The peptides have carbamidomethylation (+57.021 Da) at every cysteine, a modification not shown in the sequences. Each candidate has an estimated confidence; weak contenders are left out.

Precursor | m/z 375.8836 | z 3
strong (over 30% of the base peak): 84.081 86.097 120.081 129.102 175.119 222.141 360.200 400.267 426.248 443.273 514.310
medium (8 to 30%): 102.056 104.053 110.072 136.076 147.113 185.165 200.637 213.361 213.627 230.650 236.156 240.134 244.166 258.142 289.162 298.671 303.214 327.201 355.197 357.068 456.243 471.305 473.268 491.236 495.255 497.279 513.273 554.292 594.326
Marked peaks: no assignments
Candidate: no confident match
Precursor neutral mass: 1124.629 Da

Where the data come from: Source organism: Dreissena polymorpha. Proteins were proteolysed with trypsin. Mass spectrometer: Q Exactive.